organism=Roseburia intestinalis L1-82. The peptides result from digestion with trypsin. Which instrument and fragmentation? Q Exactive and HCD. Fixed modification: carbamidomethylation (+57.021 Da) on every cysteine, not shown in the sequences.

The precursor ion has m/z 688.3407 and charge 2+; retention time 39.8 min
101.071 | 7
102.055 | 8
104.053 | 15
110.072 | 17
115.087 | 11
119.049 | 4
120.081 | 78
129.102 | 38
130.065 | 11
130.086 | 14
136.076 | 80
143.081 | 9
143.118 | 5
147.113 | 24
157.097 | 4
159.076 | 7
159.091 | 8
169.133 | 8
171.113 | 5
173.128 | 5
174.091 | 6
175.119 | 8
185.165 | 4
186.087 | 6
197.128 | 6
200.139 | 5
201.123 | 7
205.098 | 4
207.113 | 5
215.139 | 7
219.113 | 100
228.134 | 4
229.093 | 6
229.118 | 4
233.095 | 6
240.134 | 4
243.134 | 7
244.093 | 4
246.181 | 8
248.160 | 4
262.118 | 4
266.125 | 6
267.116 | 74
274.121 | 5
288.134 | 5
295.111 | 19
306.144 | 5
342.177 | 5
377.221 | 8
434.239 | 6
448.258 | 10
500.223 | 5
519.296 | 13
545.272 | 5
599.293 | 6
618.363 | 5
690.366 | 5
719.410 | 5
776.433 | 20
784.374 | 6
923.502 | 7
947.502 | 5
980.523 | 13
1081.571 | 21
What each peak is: 136.076 is Imm-Y, 120.081 is Imm-F, 267.116 is a2+, 129.102 is y1-H2O+, 147.113 is y1+, 1081.571 is y11+, 776.433 is y8+, 295.111 is b2+, 104.053 is Imm-M, 130.086 is y1-NH3+, 980.523 is y10+, 519.296 is y5+, 115.087 is int AA-CO, 448.258 is y4+, 143.081 is int AA, 377.221 is y3+, 246.181 is y2+, 159.076 is int TG, 201.123 is int TV, 923.502 is y9+, 233.095 is int MT, 719.410 is y7+, 274.121 is int AAM, 143.118 is int VA-CO, 173.128 is int TV-CO, 306.144 is int TGF, 618.363 is y6+, 288.134 is int TGF-H2O, 171.113 is int VA, 205.098 is int GF, 262.118 is int GFG
Peptide candidates:
1. YMTGFGTVAAMVK	confident, 99%
Modifications: none
Formula: C62H98N14O17S2
Theoretical neutral mass: 1374.6676 Da
Mass error: -0.5 ppm
Share of listed intensity explained: 64%
Measured neutral mass: 1374.667 Da
Order not fixed by the main ion series: Y1-M2